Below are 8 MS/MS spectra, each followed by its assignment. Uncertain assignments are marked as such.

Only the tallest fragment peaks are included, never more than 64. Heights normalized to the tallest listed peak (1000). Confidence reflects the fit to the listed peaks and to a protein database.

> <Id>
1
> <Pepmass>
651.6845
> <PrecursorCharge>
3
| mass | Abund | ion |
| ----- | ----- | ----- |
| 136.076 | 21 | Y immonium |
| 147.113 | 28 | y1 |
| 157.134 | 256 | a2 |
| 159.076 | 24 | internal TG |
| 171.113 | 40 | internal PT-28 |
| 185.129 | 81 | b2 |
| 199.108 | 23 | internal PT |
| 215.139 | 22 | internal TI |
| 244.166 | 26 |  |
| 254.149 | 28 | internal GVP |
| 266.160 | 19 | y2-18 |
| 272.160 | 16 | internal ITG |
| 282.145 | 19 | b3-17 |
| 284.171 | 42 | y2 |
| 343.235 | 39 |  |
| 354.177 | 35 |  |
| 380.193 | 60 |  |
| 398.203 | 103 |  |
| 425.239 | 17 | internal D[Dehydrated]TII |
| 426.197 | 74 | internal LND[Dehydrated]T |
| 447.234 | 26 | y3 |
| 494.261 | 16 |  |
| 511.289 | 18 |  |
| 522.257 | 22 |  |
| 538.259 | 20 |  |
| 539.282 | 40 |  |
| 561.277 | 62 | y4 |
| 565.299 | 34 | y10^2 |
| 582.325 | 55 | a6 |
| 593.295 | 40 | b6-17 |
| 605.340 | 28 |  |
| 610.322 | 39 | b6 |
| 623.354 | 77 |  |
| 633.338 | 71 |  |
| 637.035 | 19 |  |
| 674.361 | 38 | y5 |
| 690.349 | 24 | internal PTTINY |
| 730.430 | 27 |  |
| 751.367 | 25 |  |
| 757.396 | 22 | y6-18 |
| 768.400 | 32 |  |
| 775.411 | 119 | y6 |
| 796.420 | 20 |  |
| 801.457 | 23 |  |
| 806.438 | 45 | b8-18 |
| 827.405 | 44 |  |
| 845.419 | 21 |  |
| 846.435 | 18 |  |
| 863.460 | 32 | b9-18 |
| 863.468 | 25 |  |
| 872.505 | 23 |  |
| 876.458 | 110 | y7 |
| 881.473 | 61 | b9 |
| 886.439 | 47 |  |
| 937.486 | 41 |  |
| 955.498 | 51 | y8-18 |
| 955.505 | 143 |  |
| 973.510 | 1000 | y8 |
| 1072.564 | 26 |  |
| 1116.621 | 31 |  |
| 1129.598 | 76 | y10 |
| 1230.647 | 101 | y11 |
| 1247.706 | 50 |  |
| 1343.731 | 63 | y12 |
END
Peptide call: ALND[Dehydrated]TIITGVPTTINYHK
Estimated probability: 75%
Alternatives: ALNDT[Dehydrated]IITGVPTTINYHK (confidence 10%); something else (confidence 15%)
Localization is not certain.

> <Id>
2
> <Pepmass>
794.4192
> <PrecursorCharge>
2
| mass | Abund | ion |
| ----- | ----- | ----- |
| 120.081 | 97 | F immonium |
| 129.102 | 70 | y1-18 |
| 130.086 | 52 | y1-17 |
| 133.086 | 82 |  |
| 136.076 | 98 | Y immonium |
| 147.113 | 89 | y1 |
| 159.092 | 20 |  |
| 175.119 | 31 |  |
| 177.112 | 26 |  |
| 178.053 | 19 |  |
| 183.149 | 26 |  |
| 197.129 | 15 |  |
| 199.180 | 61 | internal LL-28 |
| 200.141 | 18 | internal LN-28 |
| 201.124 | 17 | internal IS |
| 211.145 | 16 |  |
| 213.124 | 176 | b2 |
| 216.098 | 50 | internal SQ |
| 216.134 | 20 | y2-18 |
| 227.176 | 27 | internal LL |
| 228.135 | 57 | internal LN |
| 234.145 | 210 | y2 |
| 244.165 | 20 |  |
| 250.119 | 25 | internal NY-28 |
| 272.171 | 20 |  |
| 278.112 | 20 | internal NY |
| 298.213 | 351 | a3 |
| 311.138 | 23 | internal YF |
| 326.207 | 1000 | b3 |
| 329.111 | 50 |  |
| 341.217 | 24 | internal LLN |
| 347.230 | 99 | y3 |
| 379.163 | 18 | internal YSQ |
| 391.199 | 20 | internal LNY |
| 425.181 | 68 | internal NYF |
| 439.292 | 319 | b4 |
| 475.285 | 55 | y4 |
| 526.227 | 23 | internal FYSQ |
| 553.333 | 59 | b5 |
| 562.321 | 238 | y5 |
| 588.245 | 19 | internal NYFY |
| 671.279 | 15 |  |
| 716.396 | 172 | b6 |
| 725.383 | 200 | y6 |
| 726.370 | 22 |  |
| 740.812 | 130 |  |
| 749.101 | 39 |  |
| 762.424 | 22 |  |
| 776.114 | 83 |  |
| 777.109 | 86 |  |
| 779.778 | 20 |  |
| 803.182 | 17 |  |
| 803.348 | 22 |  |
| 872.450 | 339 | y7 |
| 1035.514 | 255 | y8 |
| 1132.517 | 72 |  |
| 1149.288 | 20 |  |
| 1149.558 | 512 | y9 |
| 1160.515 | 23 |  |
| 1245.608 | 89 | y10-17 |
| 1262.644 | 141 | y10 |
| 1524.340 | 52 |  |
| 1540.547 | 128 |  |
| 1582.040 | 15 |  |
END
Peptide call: [Formyl]-LALLNYFYSQISK
Estimated probability: 90%
Alternatives: none
Modified residues: formylation on the N-terminus
Molecular formula: C76H114N16O21
Monoisotopic mass: 1586.8344 Da
Precursor mass error: -6.7 ppm
Matched intensity: 82%
Residues whose order the peaks leave open: L1-A2

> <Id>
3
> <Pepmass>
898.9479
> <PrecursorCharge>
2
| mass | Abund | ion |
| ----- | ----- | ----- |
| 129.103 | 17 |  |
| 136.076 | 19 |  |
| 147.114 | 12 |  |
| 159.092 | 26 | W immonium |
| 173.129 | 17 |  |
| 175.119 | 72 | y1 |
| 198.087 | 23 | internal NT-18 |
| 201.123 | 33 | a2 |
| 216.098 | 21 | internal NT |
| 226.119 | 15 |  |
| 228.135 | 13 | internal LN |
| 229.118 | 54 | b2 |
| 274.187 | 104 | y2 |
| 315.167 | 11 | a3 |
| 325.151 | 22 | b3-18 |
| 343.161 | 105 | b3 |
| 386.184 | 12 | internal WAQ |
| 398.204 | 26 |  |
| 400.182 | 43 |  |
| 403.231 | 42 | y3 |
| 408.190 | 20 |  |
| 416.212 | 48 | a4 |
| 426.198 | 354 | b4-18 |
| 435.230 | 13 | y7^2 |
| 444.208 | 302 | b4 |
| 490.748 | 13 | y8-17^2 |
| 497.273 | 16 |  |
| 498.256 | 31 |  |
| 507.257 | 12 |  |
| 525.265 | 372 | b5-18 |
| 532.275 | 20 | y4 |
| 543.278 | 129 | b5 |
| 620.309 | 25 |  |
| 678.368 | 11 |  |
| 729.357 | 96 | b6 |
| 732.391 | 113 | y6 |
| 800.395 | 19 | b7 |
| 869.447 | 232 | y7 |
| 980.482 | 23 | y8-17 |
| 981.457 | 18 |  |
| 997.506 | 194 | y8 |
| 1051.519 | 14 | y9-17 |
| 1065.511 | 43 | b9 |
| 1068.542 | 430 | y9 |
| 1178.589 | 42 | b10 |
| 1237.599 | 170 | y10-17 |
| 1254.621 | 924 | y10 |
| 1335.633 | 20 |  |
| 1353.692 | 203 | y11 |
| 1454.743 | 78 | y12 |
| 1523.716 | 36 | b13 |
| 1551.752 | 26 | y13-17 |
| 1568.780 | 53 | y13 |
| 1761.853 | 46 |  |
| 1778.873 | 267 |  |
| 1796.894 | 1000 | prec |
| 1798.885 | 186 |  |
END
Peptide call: [Formyl]-SLNTVWAQHLSEEVR
Estimated probability: 70%
Alternatives: S[Formyl]LNTVWAQHLSEEVR (confidence 20%)
Localization is not certain.

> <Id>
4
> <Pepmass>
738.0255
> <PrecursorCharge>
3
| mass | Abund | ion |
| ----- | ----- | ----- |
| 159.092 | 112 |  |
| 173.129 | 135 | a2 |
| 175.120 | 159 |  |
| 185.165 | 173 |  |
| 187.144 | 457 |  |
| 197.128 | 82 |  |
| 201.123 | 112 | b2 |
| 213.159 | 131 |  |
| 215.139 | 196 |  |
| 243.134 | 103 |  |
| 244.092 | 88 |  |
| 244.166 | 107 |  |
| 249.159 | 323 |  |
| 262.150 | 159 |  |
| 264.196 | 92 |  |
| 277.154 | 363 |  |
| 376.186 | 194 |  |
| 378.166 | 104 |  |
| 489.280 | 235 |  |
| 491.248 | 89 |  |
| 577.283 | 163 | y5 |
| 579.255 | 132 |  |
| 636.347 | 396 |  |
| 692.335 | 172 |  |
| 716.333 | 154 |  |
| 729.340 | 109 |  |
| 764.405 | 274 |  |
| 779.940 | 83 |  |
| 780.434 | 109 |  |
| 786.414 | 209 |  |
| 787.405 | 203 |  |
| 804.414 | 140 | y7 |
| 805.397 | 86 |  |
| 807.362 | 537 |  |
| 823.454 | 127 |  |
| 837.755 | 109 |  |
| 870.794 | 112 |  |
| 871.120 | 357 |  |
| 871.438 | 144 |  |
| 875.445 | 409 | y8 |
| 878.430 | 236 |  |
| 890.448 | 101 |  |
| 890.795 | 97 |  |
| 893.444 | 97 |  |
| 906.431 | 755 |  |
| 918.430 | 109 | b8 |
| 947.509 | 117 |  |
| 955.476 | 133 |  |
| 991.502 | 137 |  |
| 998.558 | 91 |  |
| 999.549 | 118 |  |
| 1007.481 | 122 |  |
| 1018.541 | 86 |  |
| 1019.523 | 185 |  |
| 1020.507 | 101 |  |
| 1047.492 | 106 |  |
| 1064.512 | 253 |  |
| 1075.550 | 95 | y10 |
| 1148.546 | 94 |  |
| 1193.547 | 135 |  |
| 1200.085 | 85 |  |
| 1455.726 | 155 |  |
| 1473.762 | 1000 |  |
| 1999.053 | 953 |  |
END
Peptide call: ISFQAQQDMSSIANLAEETK at M+1
Estimated probability: 85%
Alternatives: something else (confidence 15%)
Modified residues: none
Molecular formula: C93H151N25O35S
Monoisotopic mass: 2210.0525 Da
Matched intensity: 9%
Residues whose order the peaks leave open: I1-S2, F3-D8, M9-S10, S11-I12, N14-L15, A16-K20

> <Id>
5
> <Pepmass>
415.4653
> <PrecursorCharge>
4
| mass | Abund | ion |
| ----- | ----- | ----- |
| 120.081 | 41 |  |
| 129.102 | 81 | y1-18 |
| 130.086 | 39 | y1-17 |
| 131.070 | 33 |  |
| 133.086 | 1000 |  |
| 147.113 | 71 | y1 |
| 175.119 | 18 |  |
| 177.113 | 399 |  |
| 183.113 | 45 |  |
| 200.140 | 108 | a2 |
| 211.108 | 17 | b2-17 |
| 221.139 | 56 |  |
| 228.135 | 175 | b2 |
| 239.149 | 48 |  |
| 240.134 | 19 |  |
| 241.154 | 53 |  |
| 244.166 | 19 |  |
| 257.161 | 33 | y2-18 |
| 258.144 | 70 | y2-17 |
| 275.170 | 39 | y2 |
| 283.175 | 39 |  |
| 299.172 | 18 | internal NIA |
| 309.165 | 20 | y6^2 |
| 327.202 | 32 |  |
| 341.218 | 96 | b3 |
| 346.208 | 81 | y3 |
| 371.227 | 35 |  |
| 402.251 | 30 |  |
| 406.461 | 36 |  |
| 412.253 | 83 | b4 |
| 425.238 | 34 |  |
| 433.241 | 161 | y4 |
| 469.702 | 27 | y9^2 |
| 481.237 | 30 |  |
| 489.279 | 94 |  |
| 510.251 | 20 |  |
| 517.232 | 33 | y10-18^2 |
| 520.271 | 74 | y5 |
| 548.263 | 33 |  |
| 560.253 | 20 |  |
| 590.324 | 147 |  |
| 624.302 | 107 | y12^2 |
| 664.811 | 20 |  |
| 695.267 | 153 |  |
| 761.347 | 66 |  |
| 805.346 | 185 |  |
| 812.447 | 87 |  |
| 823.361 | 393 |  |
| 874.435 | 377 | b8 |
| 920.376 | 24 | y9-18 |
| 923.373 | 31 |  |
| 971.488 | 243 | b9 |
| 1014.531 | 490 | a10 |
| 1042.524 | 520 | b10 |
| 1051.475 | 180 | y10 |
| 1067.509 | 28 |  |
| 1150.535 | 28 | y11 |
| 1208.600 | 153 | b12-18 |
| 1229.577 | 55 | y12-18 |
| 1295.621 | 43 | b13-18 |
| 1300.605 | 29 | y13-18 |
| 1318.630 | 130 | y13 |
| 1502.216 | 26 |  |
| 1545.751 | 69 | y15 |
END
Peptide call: INIAPVLDPAPSSAQK, carrying a calcium ion in place of two protons (+37.947 Da) at an undetermined site
Estimated probability: 90%
Alternatives: none

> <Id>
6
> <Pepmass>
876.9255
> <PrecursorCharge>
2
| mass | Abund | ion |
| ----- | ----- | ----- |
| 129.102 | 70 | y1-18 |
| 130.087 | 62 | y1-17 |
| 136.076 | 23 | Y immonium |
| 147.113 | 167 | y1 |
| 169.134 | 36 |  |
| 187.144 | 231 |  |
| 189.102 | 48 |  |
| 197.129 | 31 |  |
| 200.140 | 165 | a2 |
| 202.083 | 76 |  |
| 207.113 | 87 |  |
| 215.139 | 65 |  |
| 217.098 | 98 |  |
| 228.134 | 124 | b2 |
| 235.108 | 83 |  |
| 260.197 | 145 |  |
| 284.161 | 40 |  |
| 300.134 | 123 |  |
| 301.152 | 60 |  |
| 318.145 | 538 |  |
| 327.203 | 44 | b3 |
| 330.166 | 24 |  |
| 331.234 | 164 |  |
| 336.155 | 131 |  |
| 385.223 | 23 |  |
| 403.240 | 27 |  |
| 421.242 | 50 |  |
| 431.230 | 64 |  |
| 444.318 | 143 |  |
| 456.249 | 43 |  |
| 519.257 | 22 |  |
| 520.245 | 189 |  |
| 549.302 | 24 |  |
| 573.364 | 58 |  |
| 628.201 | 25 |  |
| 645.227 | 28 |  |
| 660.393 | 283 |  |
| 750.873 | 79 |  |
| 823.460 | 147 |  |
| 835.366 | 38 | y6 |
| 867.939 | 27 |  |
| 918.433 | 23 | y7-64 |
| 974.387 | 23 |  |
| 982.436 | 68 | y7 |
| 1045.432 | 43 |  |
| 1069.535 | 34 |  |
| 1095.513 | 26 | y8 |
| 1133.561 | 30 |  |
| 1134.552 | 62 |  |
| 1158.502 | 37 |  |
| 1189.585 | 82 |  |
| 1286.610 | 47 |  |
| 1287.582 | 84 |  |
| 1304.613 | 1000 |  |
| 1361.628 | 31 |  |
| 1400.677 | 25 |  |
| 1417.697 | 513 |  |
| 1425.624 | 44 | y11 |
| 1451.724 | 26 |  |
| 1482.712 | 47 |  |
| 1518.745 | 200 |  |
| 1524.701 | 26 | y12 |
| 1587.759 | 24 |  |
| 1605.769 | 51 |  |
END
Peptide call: NIVNDTIFSQYM[Oxidation]YK at M+1
Estimated probability: 65%
Alternatives: something else (confidence 35%)

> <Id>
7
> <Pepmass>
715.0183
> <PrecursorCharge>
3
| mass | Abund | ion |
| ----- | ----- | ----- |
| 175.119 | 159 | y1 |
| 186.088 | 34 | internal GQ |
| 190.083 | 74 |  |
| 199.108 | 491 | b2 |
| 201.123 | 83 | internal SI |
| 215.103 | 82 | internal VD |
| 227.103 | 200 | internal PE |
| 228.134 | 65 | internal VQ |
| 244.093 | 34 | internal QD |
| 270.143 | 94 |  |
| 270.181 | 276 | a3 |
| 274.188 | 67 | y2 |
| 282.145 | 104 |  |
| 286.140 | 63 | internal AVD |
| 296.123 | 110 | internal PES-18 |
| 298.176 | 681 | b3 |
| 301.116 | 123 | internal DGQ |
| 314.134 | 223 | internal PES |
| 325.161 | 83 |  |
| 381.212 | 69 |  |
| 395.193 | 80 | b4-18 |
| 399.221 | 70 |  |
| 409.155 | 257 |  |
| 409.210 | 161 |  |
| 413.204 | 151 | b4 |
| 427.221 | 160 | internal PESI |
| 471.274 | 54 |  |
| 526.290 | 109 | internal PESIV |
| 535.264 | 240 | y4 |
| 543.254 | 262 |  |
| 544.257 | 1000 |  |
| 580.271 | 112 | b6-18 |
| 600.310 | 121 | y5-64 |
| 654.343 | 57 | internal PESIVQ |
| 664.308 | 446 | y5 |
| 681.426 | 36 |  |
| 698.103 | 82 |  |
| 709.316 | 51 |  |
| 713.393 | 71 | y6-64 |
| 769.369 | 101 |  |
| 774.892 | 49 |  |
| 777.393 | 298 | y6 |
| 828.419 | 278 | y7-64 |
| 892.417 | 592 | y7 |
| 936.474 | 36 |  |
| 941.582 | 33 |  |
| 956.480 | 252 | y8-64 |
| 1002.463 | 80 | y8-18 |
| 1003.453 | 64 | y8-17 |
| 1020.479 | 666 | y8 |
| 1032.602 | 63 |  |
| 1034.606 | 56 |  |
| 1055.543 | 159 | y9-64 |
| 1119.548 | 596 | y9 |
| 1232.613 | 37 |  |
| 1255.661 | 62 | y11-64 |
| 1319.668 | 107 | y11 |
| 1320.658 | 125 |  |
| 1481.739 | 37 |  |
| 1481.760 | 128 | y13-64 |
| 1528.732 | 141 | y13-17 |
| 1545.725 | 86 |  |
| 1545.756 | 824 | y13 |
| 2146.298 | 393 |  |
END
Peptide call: [Formyl]-VAVDGQPESIVQDIENM[Oxidation]VR
Estimated probability: 85%
Alternatives: something else (confidence 15%)
Modified residues: formylation on the N-terminus and oxidation on M17
Molecular formula: C89H147N25O34S
Monoisotopic mass: 2142.0263 Da
Precursor mass error: +3.2 ppm
Matched intensity: 71%
Residues whose order the peaks leave open: V1-A2, G5-Q6, P7-E8, S9-I10, N16-M17

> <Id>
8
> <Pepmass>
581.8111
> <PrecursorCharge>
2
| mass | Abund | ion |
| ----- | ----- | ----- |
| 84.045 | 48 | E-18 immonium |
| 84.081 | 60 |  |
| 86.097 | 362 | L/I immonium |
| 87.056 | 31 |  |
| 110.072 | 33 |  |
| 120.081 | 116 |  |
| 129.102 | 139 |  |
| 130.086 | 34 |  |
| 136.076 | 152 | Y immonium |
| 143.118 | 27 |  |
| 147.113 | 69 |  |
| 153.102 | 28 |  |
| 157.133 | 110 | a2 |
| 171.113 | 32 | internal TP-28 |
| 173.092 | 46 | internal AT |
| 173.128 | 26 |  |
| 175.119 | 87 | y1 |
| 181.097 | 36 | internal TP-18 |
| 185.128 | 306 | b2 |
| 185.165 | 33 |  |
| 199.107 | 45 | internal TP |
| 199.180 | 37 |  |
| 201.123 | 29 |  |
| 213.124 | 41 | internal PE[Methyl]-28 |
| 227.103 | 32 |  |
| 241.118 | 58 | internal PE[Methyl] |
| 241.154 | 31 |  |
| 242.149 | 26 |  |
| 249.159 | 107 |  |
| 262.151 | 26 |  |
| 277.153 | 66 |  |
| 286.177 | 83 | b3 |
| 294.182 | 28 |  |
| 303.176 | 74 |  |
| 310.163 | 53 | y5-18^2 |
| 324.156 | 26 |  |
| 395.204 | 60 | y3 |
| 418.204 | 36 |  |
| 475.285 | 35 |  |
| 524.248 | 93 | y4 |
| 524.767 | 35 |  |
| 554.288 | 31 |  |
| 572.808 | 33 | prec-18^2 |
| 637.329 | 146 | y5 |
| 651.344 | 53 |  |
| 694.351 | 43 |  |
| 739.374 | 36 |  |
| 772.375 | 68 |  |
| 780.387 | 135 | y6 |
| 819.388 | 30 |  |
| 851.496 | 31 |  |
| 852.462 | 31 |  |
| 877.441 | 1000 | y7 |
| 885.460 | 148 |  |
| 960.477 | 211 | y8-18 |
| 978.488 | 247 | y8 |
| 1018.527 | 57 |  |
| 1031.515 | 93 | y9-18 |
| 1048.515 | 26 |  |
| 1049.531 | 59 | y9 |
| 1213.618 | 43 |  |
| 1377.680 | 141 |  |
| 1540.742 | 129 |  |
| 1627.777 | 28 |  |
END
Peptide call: LATPE[Methyl]LEYGR
Estimated probability: 90%
Alternatives: none
Modified residues: methylation on E5
Molecular formula: C52H83N13O17
Monoisotopic mass: 1161.6030 Da
Precursor mass error: +4.0 ppm
Matched intensity: 63%
Residues whose order the peaks leave open: Y8-G9

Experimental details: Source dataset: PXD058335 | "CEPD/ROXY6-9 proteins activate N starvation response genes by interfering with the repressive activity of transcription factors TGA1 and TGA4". The sample under study is from Arabidopsis thaliana. Roots labeled with 150 µM biotin for 1 h; streptavidin bead enrichment of biotinylated proteins, SDS-PAGE in-gel trypsin digest, C18 StageTip cleanup; nanoLC-MS/MS on Q Exactive HF, DDA top10 HCD. The digest was prepared with trypsin. MS used: Q Exactive HF. Multiply charged fragments may be listed at their singly charged m/z, since the data were charge-deconvoluted.